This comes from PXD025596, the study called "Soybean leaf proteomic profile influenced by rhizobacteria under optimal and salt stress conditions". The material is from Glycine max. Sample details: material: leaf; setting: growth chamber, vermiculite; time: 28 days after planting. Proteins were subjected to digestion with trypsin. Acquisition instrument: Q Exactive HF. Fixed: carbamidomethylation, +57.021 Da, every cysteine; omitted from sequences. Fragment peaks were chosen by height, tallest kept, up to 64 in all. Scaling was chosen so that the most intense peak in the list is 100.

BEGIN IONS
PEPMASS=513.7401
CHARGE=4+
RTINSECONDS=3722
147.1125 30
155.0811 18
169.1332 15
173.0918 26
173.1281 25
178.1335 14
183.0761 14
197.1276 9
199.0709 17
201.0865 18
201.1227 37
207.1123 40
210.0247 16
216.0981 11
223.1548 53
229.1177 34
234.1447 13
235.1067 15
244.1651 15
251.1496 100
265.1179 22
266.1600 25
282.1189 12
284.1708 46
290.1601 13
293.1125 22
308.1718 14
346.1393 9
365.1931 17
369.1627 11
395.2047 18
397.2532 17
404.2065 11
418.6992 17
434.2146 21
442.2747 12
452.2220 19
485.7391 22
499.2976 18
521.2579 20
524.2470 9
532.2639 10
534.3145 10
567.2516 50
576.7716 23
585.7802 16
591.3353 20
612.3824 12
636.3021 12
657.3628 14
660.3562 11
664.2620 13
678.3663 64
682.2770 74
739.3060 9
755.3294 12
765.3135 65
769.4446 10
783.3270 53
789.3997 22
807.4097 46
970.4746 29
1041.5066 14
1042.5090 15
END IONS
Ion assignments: 147.11 (y1+), 284.17 (y2+), 397.25 (y3+), 534.31 (y4+), 591.34 (y5+), 678.37 (y6+), 807.41 (y7+), 404.21 (y7++), 970.47 (y8+), 485.74 (y8++), 1041.51 (y9+), 521.26 (y9++), 585.78 (y10++), 251.15 (b2+), 308.17 (b3+), 365.19 (b4+), 452.22 (b5+), 567.25 (b6+), 682.28 (b7+), 783.33 (b8+), 266.16 (y2-H2O+), 660.36 (y6-H2O+), 789.40 (y7-H2O+), 395.20 (y7-H2O++), 576.77 (y10-H2O++), 290.16 (b3-H2O+), 434.21 (b5-H2O+), 664.26 (b7-H2O+), 765.31 (b8-H2O+), 223.15 (a2+), 755.33 (a8+), 173.09 (internal EA-CO), 173.13 (internal TV-CO), 183.08 (internal EA-H2O), 201.09 (internal EA), 201.12 (internal TV), 207.11 (internal AY-CO), 229.12 (internal VE), 235.11 (internal AY), 265.12 (internal YE-CO), 282.12 (internal SGH), 293.11 (internal YE), 1042.51 (y9+ isotope)
Match: HLGGSDDTVEAYESGHLHK
Probability correct: 99%
Chemical formula: C87H130N26O32
Calculated mass: 2050.9344 Da
Error: -1.5 ppm
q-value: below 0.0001
Precursor neutral mass: 2050.931 Da
Order not fixed by the main ion series: H1-L2